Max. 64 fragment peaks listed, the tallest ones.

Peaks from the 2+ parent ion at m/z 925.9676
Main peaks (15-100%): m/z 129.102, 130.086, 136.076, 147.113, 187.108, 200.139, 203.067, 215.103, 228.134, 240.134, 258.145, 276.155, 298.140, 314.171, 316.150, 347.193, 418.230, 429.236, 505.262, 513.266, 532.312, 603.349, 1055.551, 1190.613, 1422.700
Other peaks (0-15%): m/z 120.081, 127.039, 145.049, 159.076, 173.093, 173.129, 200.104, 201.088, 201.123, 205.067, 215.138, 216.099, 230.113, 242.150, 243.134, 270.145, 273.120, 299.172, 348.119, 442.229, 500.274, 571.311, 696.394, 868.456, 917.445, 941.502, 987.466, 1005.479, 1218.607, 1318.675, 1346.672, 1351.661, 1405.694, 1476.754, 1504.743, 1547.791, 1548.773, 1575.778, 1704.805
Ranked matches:
* DSLLAAVRDNYQSAAEK	99%
Modified residues: none | Chemical formula: C78H127N23O29 | Precursor mass error: +2.0 ppm | Bonds covered: 14 of 16 | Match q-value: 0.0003 | Order not shown by the fragments: V7-D9
Peaks accounted for:
- y1 +K, 147.113
- y2 +E, 276.155
- y3 +A, 347.193
- y4 +A, 418.230
- y5 +S, 505.262
- y12, 1351.661
- y13 +A, 1422.700
- y16^2+ +SLL, 868.456
- b2 +DS, 203.067
- b3 +L, 316.150
- b4 +L, 429.236
- b5 +A, 500.274
- b6 +A, 571.311
- b9 +VRD, 941.502
- b10 +N, 1055.551
- b11 +Y, 1218.607
- b12 +Q, 1346.672
- b14 +SA, 1504.743
- b15 +A, 1575.778
- y1-18, 129.102
- y1-17, 130.086
- y2-18, 258.145
- b3-18, 298.140
- a11, 1190.613
- a12, 1318.675
- a14, 1476.754
- a15, 1547.791
- precursor-17^2+, 917.445
- internal SA, 159.076
- internal AE-28, 173.093
- internal SL-28, 173.129
- internal AE, 201.088
- internal SL, 201.123
- internal QS, 216.099
- internal SAA, 230.113
- internal AAV, 242.150
- imm Y, 136.076

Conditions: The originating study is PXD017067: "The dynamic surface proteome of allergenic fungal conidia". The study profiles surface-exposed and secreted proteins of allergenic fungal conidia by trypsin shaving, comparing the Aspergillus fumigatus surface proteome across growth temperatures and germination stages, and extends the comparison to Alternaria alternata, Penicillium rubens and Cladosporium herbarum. Sample conditions: organism: Alternaria alternata; material: resting conidia. The digesting enzyme was trypsin. Data were collected on Q Exactive.